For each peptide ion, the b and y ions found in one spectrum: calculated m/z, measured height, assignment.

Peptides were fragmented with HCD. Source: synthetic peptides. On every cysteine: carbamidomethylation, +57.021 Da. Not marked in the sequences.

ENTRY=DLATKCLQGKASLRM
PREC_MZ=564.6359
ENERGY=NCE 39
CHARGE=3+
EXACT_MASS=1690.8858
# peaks
| 150.06 | 220 | = y1;
| 229.12 | 939 | = b2;
| 300.16 | 150 | = b3;
| 306.16 | 60 | = y2;
| 353.21 | 40 | = y6²⁺;
| 381.72 | 50 | = y7²⁺;
| 401.20 | 40 | = b4;
| 419.24 | 90 | = y3;
| 445.75 | 40 | = y8²⁺;
| 502.29 | 60 | = y9²⁺;
| 506.28 | 390 | = y4;
| 529.30 | 30 | = b5;
| 577.31 | 999 | = y5;
| 582.30 | 400 | = y10²⁺;
| 637.33 | 20 | = b12²⁺;
| 646.35 | 380 | = y11²⁺;
| 689.33 | 90 | = b6;
| 696.88 | 300 | = y12²⁺;
| 705.41 | 180 | = y6;
| 732.39 | 350 | = y13²⁺;
| 762.43 | 819 | = y7;
| 802.41 | 50 | = b7;
| 890.49 | 410 | = y8;
| 1003.57 | 270 | = y9;
| 1163.60 | 300 | = y10
END

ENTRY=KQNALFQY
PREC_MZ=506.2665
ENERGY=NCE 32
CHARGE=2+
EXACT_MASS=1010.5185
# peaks
| 182.08 | 599 | = y1;
| 221.62 | 10 | = b4²⁺;
| 257.16 | 50 | = b2;
| 278.17 | 40 | = b5²⁺;
| 310.14 | 110 | = y2;
| 371.20 | 50 | = b3;
| 442.24 | 290 | = b4;
| 457.21 | 30 | = y3;
| 555.32 | 999 | = b5;
| 702.39 | 480 | = b6;
| 830.45 | 160 | = b7
END

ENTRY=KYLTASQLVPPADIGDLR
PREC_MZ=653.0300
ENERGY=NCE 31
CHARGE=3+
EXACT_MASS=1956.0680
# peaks
| 175.12 | 30 | = y1;
| 288.20 | 410 | = y2;
| 396.72 | 30 | = b7²⁺;
| 405.25 | 30 | = b3;
| 428.73 | 150 | = y8²⁺;
| 453.26 | 30 | = b8²⁺;
| 460.25 | 30 | = y4;
| 477.26 | 999 | = y9²⁺;
| 506.30 | 20 | = b4;
| 573.34 | 110 | = y5;
| 577.33 | 50 | = b5;
| 647.36 | 10 | = y12²⁺;
| 664.37 | 30 | = b6;
| 688.36 | 50 | = y6;
| 759.40 | 70 | = y7;
| 792.43 | 310 | = b7;
| 856.45 | 230 | = y8;
| 905.51 | 340 | = b8;
| 953.51 | 839 | = y9;
| 1004.58 | 230 | = b9;
| 1052.57 | 20 | = y10
END

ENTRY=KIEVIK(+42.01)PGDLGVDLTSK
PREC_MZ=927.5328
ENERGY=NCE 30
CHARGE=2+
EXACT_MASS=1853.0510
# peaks
| 147.11 | 40 | = y1;
| 234.14 | 90 | = y2;
| 242.19 | 30 | = b2;
| 335.19 | 60 | = y3;
| 371.23 | 80 | = b3;
| 448.28 | 90 | = y4;
| 470.30 | 120 | = b4;
| 563.30 | 70 | = y5;
| 583.38 | 170 | = b5;
| 636.35 | 30 | = y12²⁺;
| 662.37 | 10 | = y6;
| 703.90 | 10 | = b13²⁺;
| 719.39 | 70 | = y7;
| 753.49 | 460 | = b6;
| 832.48 | 140 | = y8;
| 947.50 | 30 | = y9;
| 1004.53 | 50 | = y10;
| 1022.59 | 50 | = b9;
| 1101.58 | 999 | = y11;
| 1271.68 | 280 | = y12;
| 1291.76 | 10 | = b12;
| 1384.77 | 160 | = y13;
| 1406.79 | 30 | = b13;
| 1483.84 | 50 | = y14;
| 1519.87 | 20 | = b14;
| 1612.88 | 40 | = y15
END

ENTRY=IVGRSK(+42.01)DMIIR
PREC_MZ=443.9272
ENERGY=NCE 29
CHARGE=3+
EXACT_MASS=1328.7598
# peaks
| 175.12 | 50 | = y1;
| 213.16 | 30 | = b2;
| 288.20 | 20 | = y2;
| 401.29 | 20 | = y3;
| 532.33 | 80 | = y4;
| 559.31 | 999 | = y9²⁺;
| 608.85 | 809 | = y10²⁺;
| 647.35 | 30 | = y5;
| 904.49 | 20 | = y7;
| 929.49 | 10 | = b8;
| 1042.57 | 10 | = b9
END

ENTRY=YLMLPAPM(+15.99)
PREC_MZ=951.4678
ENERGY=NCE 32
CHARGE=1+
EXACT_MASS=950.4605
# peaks
| 166.05 | 30 | = y1;
| 263.11 | 999 | = y2;
| 277.15 | 300 | = b2;
| 334.14 | 70 | = y3;
| 408.20 | 150 | = b3;
| 431.20 | 320 | = y4;
| 544.28 | 50 | = y5
END

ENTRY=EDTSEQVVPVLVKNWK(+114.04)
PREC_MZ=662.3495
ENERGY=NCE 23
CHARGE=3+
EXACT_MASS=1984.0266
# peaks
| 245.08 | 80 | = b2;
| 261.16 | 70 | = y1;
| 346.12 | 30 | = b3;
| 394.72 | 20 | = y5²⁺;
| 433.16 | 10 | = b4;
| 447.24 | 20 | = y2;
| 451.27 | 40 | = y6²⁺;
| 549.33 | 999 | = y8²⁺;
| 561.28 | 20 | = y3;
| 562.20 | 30 | = b5;
| 598.86 | 340 | = y9²⁺;
| 648.40 | 160 | = y10²⁺;
| 689.37 | 120 | = y4;
| 690.26 | 100 | = b6;
| 712.42 | 330 | = y11²⁺;
| 776.95 | 160 | = y12²⁺;
| 788.44 | 150 | = y5;
| 789.33 | 300 | = b7;
| 820.46 | 140 | = y13²⁺;
| 862.95 | 10 | = b15²⁺;
| 870.99 | 130 | = y14²⁺;
| 888.39 | 150 | = b8;
| 901.53 | 160 | = y6;
| 1000.59 | 40 | = y7;
| 1084.52 | 20 | = b10;
| 1097.65 | 669 | = y8;
| 1196.71 | 30 | = y9
END

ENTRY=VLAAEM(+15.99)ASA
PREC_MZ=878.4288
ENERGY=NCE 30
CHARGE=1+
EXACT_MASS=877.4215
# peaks
| 177.09 | 90 | = y2;
| 213.16 | 559 | = b2;
| 284.20 | 999 | = b3;
| 355.23 | 400 | = b4;
| 395.16 | 729 | = y4;
| 484.28 | 589 | = b5;
| 524.20 | 180 | = y5;
| 631.31 | 689 | = b6;
| 666.28 | 180 | = y7;
| 702.35 | 390 | = b7;
| 789.38 | 120 | = b8
END

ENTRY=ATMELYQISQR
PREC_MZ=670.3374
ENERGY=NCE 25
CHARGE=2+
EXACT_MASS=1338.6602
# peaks
| 173.09 | 110 | = b2;
| 175.12 | 80 | = y1;
| 303.18 | 90 | = y2;
| 304.13 | 40 | = b3;
| 390.21 | 490 | = y3;
| 433.18 | 280 | = b4;
| 454.25 | 20 | = y7²⁺;
| 503.29 | 310 | = y4;
| 518.77 | 20 | = y8²⁺;
| 546.26 | 170 | = b5;
| 584.29 | 180 | = y9²⁺;
| 631.35 | 490 | = y5;
| 634.82 | 30 | = y10²⁺;
| 709.32 | 70 | = b6;
| 794.42 | 999 | = y6;
| 837.38 | 60 | = b7;
| 907.50 | 490 | = y7;
| 950.47 | 60 | = b8;
| 1036.54 | 330 | = y8;
| 1167.58 | 160 | = y9
END

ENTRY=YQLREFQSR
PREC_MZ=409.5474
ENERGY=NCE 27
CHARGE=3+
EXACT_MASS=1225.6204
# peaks
| 175.12 | 30 | = y1;
| 262.15 | 30 | = y2;
| 292.13 | 60 | = b2;
| 390.21 | 40 | = y3;
| 405.21 | 20 | = b3;
| 411.71 | 70 | = y6²⁺;
| 468.26 | 999 | = y7²⁺;
| 532.29 | 689 | = y8²⁺;
| 537.28 | 40 | = y4;
| 666.32 | 30 | = y5
END

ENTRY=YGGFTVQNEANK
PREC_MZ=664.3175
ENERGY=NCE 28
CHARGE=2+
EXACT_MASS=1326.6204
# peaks
| 147.11 | 130 | = y1;
| 221.09 | 450 | = b2;
| 261.16 | 260 | = y2;
| 278.11 | 789 | = b3;
| 332.19 | 230 | = y3;
| 352.17 | 20 | = y6²⁺;
| 401.71 | 20 | = y7²⁺;
| 425.18 | 140 | = b4;
| 452.23 | 50 | = y8²⁺;
| 461.24 | 130 | = y4;
| 525.76 | 60 | = y9²⁺;
| 526.23 | 100 | = b5;
| 554.28 | 40 | = y10²⁺;
| 575.28 | 400 | = y5;
| 582.79 | 30 | = y11²⁺;
| 625.30 | 70 | = b6;
| 703.34 | 749 | = y6;
| 753.36 | 30 | = b7;
| 802.41 | 679 | = y7;
| 867.40 | 10 | = b8;
| 903.45 | 999 | = y8;
| 996.44 | 20 | = b9;
| 1050.52 | 150 | = y9;
| 1067.48 | 20 | = b10;
| 1107.54 | 250 | = y10;
| 1164.56 | 360 | = y11;
| 1181.52 | 20 | = b11
END

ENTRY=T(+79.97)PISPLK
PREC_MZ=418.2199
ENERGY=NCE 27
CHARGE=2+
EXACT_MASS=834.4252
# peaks
| 147.11 | 150 | = y1;
| 260.20 | 20 | = y2;
| 279.19 | 10 | = y5²⁺;
| 327.71 | 949 | = y6²⁺;
| 357.25 | 240 | = y3;
| 444.28 | 430 | = y4;
| 557.37 | 460 | = y5;
| 654.42 | 999 | = y6
END

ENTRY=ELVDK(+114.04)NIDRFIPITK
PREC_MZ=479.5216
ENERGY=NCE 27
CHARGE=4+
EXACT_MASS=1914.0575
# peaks
| 147.11 | 160 | = y1;
| 229.65 | 400 | = y4²⁺;
| 243.13 | 90 | = b2;
| 248.16 | 420 | = y2;
| 342.20 | 30 | = b3;
| 361.24 | 110 | = y3;
| 437.78 | 100 | = y7²⁺;
| 458.30 | 999 | = y4;
| 486.95 | 120 | = y11³⁺;
| 495.29 | 749 | = y8²⁺;
| 525.29 | 250 | = y12³⁺;
| 551.83 | 390 | = y9²⁺;
| 558.32 | 380 | = y13³⁺;
| 596.01 | 40 | = y14³⁺;
| 608.86 | 659 | = y10²⁺;
| 699.37 | 290 | = b5;
| 729.92 | 50 | = y11²⁺;
| 787.44 | 160 | = y12²⁺
END

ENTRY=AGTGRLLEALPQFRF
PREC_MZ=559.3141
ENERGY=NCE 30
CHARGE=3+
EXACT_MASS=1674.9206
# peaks
| 129.07 | 20 | = b2;
| 166.09 | 10 | = y1;
| 322.19 | 20 | = y2;
| 347.69 | 729 | = y5²⁺;
| 399.73 | 80 | = b8²⁺;
| 404.23 | 30 | = y6²⁺;
| 435.25 | 110 | = b9²⁺;
| 469.26 | 90 | = y3;
| 556.32 | 10 | = b6;
| 597.31 | 90 | = y4;
| 669.40 | 30 | = b7;
| 694.37 | 999 | = y5;
| 723.91 | 20 | = y12²⁺;
| 774.44 | 30 | = y13²⁺;
| 798.45 | 110 | = b8;
| 802.95 | 30 | = y14²⁺;
| 807.45 | 30 | = y6;
| 869.48 | 360 | = b9;
| 878.49 | 20 | = y7;
| 982.57 | 120 | = b10
END